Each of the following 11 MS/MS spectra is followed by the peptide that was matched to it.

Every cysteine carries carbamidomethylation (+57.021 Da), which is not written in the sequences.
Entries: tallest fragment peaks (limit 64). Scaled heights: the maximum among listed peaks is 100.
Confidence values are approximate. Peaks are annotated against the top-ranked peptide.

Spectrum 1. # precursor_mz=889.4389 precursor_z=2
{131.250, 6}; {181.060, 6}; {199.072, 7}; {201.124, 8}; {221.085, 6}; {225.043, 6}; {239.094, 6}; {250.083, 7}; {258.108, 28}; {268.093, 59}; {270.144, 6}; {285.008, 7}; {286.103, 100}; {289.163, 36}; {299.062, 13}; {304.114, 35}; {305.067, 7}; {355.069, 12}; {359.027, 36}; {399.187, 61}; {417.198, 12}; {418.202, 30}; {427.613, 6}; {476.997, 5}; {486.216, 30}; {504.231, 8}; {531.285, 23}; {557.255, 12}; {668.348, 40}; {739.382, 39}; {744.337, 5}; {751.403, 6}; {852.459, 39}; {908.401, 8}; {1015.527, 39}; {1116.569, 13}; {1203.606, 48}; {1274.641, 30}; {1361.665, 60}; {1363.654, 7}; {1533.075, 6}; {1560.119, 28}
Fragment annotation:
289.163 → y2
418.202 → y3
531.285 → y4
668.348 → y5
739.382 → y6
852.459 → y7
1015.527 → y8
1116.569 → y9
1203.606 → y10
1274.641 → y11
1361.665 → y12
304.114 → b3
417.198 → b4
504.231 → b5
199.072 → b2-H2O
286.103 → b3-H2O
399.187 → b4-H2O
486.216 → b5-H2O
557.255 → b6-H2O
908.401 → b9-H2O
201.124 → int SL
Likeliest peptide: [+42.0106]-SSSLSASTYLAHIENR, probability 0.99
Chemical formula: C75H120N22O28 | Matched intensity: 72%

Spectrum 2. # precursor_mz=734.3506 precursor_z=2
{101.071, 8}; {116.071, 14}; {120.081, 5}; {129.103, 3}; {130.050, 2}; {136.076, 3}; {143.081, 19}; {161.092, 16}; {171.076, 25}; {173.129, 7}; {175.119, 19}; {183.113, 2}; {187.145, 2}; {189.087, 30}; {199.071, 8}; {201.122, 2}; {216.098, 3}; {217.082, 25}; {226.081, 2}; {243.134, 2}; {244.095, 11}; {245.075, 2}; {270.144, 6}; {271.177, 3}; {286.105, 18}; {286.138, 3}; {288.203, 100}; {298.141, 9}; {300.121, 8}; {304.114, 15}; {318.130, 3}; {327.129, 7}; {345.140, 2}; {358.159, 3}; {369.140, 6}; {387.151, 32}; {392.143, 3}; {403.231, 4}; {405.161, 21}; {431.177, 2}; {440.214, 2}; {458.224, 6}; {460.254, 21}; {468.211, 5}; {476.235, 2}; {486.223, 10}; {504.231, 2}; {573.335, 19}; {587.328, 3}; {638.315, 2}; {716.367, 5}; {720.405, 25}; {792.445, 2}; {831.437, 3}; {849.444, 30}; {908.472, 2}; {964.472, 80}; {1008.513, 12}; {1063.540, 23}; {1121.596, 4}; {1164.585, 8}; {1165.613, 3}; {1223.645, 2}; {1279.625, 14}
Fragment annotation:
175.119 → y1
288.203 → y2
403.231 → y3
460.254 → y4
573.335 → y5
720.405 → y6
849.444 → y7
964.472 → y8
1063.540 → y9
1164.585 → y10
1279.625 → y11
189.087 → b2
304.114 → b3
405.161 → b4
504.231 → b5
271.177 → y2-NH3
831.437 → y7-H2O
171.076 → b2-H2O
286.105 → b3-H2O
387.151 → b4-H2O
486.223 → b5-H2O
161.092 → a2
476.235 → a5
173.129 → int TV-CO
183.113 → int TV-H2O
199.071 → int TD-H2O
201.122 → int TV
217.082 → int TD
245.075 → int DE
286.138 → int LGD
300.121 → int TDT-H2O
318.130 → int TDT
392.143 → int DEF
431.177 → int DTVD
120.081 → immonium F
Likeliest peptide: STDTVDEFLGDLR, probability 0.99
Chemical formula: C62H98N16O25 | Matched intensity: 80%

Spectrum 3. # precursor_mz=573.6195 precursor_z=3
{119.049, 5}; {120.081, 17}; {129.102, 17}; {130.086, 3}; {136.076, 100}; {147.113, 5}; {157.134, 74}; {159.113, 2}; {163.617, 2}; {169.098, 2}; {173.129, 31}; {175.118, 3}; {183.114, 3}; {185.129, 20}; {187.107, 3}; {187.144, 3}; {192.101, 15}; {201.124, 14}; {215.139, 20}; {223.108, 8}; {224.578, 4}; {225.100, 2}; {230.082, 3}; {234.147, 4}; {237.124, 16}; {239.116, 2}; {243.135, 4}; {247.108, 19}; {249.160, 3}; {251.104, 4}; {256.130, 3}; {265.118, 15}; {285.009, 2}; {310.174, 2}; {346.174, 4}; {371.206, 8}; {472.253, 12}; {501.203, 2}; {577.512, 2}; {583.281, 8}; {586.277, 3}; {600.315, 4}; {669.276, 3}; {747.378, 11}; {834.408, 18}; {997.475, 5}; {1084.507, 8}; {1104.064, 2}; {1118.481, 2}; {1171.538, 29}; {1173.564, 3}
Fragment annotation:
147.113 → y1
234.147 → y2
371.206 → y3
472.253 → y4
600.315 → y5
747.378 → y6
834.408 → y7
997.475 → y8
1084.507 → y9
1171.538 → y10
586.277 → y10++
185.129 → b2
129.102 → y1-H2O
130.086 → y1-NH3
583.281 → y5-NH3
157.134 → a2
159.113 → int VS-CO
169.098 → int VS-H2O
173.129 → int TV-CO
183.114 → int TV-H2O
187.107 → int VS
201.124 → int TV
223.108 → int SY-CO
225.100 → int HS
237.124 → int YT-CO
239.116 → int TH
247.108 → int YT-H2O
251.104 → int SY
265.118 → int YT
120.081 → immonium F
136.076 → immonium Y
Likeliest peptide: ALYTVSSYSFQTHSK, probability 0.99
Chemical formula: C78H115N19O25 | Matched intensity: 84%

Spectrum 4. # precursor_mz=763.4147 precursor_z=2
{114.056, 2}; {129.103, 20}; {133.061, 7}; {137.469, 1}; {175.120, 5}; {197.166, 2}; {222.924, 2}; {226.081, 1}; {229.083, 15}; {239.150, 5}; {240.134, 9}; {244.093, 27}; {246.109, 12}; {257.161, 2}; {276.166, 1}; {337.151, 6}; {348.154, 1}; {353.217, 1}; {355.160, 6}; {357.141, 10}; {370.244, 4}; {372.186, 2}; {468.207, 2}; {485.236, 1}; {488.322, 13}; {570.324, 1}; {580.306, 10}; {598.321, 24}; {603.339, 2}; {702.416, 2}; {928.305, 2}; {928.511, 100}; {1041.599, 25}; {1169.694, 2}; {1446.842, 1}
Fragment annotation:
175.120 → y1
276.166 → y2
488.322 → y4
702.416 → y6
928.511 → y8
1041.599 → y9
1169.694 → y10
114.056 → b1
229.083 → b2
357.141 → b3
485.236 → b4
598.321 → b5
468.207 → b4-NH3
580.306 → b5-H2O
570.324 → a5
244.093 → int DQ
257.161 → int QK
370.244 → int QKL
372.186 → int DQK
Likeliest peptide: [+42.0106]-ADQKLPEVDLVTR, probability 0.99
Chemical formula: C66H112N18O23 | Matched intensity: 76%

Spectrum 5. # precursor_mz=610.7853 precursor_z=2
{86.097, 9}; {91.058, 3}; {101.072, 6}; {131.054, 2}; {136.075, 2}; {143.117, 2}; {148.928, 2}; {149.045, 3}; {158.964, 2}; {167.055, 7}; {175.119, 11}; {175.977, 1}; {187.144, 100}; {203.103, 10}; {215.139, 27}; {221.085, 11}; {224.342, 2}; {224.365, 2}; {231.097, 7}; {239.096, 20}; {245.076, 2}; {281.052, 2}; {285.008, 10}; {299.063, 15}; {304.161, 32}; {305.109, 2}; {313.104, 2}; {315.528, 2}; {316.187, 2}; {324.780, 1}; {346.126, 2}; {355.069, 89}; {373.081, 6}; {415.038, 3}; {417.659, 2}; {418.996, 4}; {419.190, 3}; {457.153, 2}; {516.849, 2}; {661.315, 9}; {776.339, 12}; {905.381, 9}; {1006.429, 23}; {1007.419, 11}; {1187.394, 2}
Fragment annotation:
175.119 → y1
304.161 → y2
419.190 → y3
661.315 → y5
776.339 → y6
905.381 → y7
1006.429 → y8
215.139 → b2
316.187 → b3
187.144 → a2
203.103 → int TE-CO
231.097 → int TE
245.076 → int ED
346.126 → int TED
86.097 → immonium L/I
Likeliest peptide: TLTEDEIDER, probability 0.99
Chemical formula: C49H81N13O23 | Matched intensity: 54%

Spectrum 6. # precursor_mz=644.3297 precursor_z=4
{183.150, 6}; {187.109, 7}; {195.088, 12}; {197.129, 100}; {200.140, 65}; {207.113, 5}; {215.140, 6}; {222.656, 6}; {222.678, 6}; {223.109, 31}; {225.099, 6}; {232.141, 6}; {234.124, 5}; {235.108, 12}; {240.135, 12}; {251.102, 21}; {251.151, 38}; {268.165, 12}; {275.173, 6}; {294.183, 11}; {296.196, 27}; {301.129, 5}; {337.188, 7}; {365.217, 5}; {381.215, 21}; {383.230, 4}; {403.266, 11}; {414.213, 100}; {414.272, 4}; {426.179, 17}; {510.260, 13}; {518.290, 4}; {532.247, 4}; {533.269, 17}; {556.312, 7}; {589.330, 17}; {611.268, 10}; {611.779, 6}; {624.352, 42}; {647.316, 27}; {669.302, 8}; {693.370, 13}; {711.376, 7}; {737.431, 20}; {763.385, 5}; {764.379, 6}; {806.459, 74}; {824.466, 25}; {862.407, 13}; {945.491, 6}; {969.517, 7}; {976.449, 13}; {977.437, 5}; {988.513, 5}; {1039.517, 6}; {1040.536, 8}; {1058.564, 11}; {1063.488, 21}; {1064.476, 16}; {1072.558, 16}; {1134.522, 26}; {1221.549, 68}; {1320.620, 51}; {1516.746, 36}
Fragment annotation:
294.183 → y2
381.215 → y3
510.260 → y4
647.316 → y5
862.407 → y7
976.449 → y8
1063.488 → y9
532.247 → y9++
1134.522 → y10
1221.549 → y11
1320.620 → y12
1516.746 → y14
251.151 → b2
414.213 → b3
624.352 → b5
737.431 → b6
824.466 → b7
1058.564 → b9
806.459 → b7-H2O
969.517 → b8-H2O
187.109 → int VS
197.129 → int PV
207.113 → int YA-CO
223.109 → int SY-CO
235.108 → int YA
251.102 → int SY
268.165 → int APV
296.196 → int PVV
301.129 → int HY
383.230 → int PVVS
Likeliest peptide: IHYPLISYAPVVSASNSQHESFK, probability 0.99
Chemical formula: C118H176N30O35 | Matched intensity: 71%

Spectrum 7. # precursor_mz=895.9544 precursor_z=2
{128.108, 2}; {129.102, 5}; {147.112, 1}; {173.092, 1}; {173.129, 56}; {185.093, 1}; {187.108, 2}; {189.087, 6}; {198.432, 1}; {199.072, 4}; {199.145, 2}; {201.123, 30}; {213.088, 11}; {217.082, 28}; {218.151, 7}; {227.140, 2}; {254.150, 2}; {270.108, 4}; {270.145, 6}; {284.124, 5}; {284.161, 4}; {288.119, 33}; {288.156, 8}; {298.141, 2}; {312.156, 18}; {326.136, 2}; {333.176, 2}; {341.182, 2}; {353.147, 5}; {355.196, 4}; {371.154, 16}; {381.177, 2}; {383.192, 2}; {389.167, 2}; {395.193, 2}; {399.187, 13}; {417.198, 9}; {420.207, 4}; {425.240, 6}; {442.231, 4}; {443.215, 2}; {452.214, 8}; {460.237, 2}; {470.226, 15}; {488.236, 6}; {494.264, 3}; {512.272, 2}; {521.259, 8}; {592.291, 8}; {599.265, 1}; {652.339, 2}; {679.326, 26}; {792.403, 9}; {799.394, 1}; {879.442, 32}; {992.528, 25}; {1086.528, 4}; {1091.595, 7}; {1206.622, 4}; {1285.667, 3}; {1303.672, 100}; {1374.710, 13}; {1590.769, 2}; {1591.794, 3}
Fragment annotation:
147.112 → y1
218.151 → y2
333.176 → y3
420.207 → y4
521.259 → y5
592.291 → y6
679.326 → y7
792.403 → y8
879.442 → y9
992.528 → y10
1091.595 → y11
1206.622 → y12
1303.672 → y13
652.339 → y13++
1374.710 → y14
1590.769 → y16
201.123 → b2
288.156 → b3
417.198 → b4
488.236 → b5
129.102 → y1-H2O
1285.667 → y13-H2O
270.145 → b3-H2O
399.187 → b4-H2O
470.226 → b5-H2O
173.129 → a2
460.237 → a5
173.092 → int AT
185.093 → int PD-CO
187.108 → int VS
189.087 → int TS
199.072 → int SE-H2O
213.088 → int PD
217.082 → int SE
270.108 → int SEA-H2O
284.124 → int APD
288.119 → int SEA
298.141 → int EAP
312.156 → int PDV
383.192 → int APDV
425.240 → int PDVL
512.272 → int PDVLS
Likeliest peptide: TVSEAPDVLSLSATSDAK, probability 0.99
Chemical formula: C75H127N19O31 | Matched intensity: 88%

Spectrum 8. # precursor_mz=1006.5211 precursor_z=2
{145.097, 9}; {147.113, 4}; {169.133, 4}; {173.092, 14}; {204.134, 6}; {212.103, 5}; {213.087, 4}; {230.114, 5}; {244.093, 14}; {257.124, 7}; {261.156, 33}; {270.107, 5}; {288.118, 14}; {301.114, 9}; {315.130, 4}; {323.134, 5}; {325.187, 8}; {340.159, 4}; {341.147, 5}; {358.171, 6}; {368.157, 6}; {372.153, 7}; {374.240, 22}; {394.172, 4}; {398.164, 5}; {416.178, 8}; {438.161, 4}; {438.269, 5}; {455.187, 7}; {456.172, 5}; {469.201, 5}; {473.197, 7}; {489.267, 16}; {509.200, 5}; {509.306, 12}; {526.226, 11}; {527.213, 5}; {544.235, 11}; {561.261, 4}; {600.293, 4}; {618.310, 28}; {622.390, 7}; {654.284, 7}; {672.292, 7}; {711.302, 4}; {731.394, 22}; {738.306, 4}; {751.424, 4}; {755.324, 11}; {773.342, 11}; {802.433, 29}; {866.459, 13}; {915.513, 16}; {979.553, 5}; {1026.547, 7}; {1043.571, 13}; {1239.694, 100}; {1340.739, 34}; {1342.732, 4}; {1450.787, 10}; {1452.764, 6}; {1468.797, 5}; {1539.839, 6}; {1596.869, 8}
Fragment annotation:
147.113 → y1
204.134 → y2
261.156 → y3
374.240 → y4
489.267 → y5
618.310 → y6
731.394 → y7
802.433 → y8
915.513 → y9
1043.571 → y10
1239.694 → y12
1340.739 → y13
1468.797 → y14
1539.839 → y15
1596.869 → y16
173.092 → b2
288.118 → b3
416.178 → b4
473.197 → b5
544.235 → b6
672.292 → b7
773.342 → b8
600.293 → y6-H2O
1026.547 → y10-NH3
1450.787 → y14-H2O
270.107 → b3-H2O
398.164 → b4-H2O
455.187 → b5-H2O
456.172 → b5-NH3
526.226 → b6-H2O
527.213 → b6-NH3
654.284 → b7-H2O
145.097 → a2
212.103 → int QT-H2O
230.114 → int QT
244.093 → int DQ
257.124 → int QGA
301.114 → int DQG
315.130 → int ADQ
325.187 → int PVQ
358.171 → int GAQT
372.153 → int ADQG
438.269 → int PVQL
509.306 → int PVQLA
622.390 → int PVQLAI
Likeliest peptide: TADQGAQTPVQLAIEDIGGK, probability 0.99
Chemical formula: C85H142N24O32 | Matched intensity: 85%

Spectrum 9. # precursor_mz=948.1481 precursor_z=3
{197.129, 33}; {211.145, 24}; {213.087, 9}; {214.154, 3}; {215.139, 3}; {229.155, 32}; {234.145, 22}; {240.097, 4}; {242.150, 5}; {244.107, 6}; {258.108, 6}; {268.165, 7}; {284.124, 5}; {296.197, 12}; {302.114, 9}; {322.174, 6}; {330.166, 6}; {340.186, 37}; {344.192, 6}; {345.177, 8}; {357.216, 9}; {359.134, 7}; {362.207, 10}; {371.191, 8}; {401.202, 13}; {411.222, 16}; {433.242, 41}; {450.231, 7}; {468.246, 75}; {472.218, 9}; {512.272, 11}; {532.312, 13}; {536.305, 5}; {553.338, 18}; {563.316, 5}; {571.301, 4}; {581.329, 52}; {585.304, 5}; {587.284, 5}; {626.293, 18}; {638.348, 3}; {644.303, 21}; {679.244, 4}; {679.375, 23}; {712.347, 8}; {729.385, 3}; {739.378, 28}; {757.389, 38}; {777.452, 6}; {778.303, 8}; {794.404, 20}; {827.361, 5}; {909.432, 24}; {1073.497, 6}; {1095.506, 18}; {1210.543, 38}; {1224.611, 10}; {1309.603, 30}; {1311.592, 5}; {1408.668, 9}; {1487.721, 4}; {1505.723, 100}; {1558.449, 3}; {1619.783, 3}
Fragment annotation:
234.145 → y2
362.207 → y3
433.242 → y4
532.312 → y5
679.375 → y6
340.186 → y6++
794.404 → y7
909.432 → y8
1095.506 → y9
1210.543 → y10
1309.603 → y11
1408.668 → y12
1505.723 → y13
401.202 → b4
587.284 → b5
644.303 → b6
757.389 → b7
1224.611 → b11
344.192 → y3-H2O
345.177 → y3-NH3
1487.721 → y13-H2O
268.165 → b3-H2O
626.293 → b6-H2O
739.378 → b7-H2O
197.129 → int PV
211.145 → int IP
214.154 → int QL-CO
215.139 → int TL
240.097 → int EQ-H2O
242.150 → int QL
244.107 → int WG
258.108 → int EQ
296.197 → int PVV
302.114 → int DW
330.166 → int TLD
359.134 → int DWG
371.191 → int LEQ
411.222 → int PVVD
468.246 → int PLEQ
472.218 → int LDWG
581.329 → int PLEQL
Likeliest peptide: ATLDWGIPLEQLPVVDWDDFVAQSK, probability 0.99
Chemical formula: C132H196N30O40 | Matched intensity: 83%

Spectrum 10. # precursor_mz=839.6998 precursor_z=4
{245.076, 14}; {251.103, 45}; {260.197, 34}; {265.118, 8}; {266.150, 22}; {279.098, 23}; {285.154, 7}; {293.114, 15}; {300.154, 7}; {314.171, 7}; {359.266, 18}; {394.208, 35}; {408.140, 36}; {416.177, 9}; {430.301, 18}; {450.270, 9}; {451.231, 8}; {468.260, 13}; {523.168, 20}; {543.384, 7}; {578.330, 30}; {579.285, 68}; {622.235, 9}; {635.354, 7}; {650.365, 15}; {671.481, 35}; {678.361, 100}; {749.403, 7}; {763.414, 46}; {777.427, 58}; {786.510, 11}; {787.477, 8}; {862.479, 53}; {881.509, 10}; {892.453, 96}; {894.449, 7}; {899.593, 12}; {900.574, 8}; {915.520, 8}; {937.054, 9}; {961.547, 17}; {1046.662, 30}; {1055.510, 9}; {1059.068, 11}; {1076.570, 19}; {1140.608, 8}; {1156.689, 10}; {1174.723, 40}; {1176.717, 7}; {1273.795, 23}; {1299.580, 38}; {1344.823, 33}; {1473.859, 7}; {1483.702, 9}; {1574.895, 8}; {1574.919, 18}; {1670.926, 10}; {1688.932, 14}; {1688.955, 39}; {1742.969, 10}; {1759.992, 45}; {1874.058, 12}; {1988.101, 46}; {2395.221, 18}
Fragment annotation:
260.197 → y2
359.266 → y3
430.301 → y4
543.384 → y5
671.481 → y6
786.510 → y7
899.593 → y8
1046.662 → y9
1174.723 → y10
1273.795 → y11
1344.823 → y12
1473.859 → y13
1574.919 → y14
1688.955 → y15
1759.992 → y16
937.054 → y17++
1988.101 → y18
1059.068 → y19++
1140.608 → y20++
2395.221 → y21
450.270 → b5
578.330 → b6
635.354 → b7
763.414 → b8
862.479 → b9
961.547 → b10
1076.570 → b11
1483.702 → b14
1670.926 → y15-H2O
1742.969 → y16-NH3
245.076 → int ED
251.103 → int DY-CO
265.118 → int YE-CO
266.150 → int APP
279.098 → int DY
285.154 → int GQV
293.114 → int YE
300.154 → int DLA
314.171 → int VVD
394.208 → int PPAQ
408.140 → int DYE
416.177 → int ANTE
451.231 → int PPAQG
523.168 → int DYED
579.285 → int PPAQGQ
Likeliest peptide: IAPPAQGQVVDYEDLANTEAVQFLDKLAVLK, probability 0.99
Chemical formula: C152H243N37O48 | Matched intensity: 70%

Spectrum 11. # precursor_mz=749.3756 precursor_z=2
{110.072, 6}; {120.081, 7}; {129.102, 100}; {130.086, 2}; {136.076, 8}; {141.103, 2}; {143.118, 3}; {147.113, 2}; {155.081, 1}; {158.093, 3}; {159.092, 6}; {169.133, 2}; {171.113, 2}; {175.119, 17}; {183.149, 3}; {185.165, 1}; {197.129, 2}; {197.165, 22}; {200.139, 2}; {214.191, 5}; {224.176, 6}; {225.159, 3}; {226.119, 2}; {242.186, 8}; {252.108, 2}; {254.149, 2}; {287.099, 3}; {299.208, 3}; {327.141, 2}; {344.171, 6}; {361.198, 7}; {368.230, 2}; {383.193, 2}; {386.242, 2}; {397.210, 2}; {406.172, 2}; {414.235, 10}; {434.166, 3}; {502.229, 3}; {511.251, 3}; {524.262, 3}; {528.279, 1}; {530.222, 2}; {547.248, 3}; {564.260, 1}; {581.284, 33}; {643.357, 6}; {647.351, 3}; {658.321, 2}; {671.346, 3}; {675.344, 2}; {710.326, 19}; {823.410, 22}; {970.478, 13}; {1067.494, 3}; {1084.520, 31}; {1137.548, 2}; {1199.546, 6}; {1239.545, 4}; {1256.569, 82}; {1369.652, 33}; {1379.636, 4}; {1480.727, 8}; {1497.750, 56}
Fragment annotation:
175.119 → y1
361.198 → y2
524.262 → y3
581.284 → y4
710.326 → y5
823.410 → y6
970.478 → y7
1084.520 → y8
1199.546 → y9
1256.569 → y10
1369.652 → y11
242.186 → b2
299.208 → b3
414.235 → b4
528.279 → b5
675.344 → b6
1137.548 → b10
158.093 → y1-NH3
344.171 → y2-NH3
564.260 → y4-NH3
1067.494 → y8-NH3
1239.545 → y10-NH3
224.176 → b2-H2O
225.159 → b2-NH3
397.210 → b4-NH3
511.251 → b5-NH3
658.321 → b6-NH3
214.191 → a2
386.242 → a4
647.351 → a6
1497.750 → precursor
143.118 → int IG-CO
171.113 → int IG
287.099 → int GDN
434.166 → int GDNF
120.081 → immonium F
136.076 → immonium Y
159.092 → immonium W
Likeliest peptide: KIGDNFLEGYWR, probability 0.99
Chemical formula: C70H100N18O19 | Matched intensity: 69%

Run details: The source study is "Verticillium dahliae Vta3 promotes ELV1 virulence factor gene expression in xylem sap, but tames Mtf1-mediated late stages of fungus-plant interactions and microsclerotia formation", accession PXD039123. Taxonomy: Verticillium dahliae JR2. Protein digestion was performed with trypsin. Source instrument: Q Exactive HF. Charge deconvolution was applied to those fragments whose charge was readable.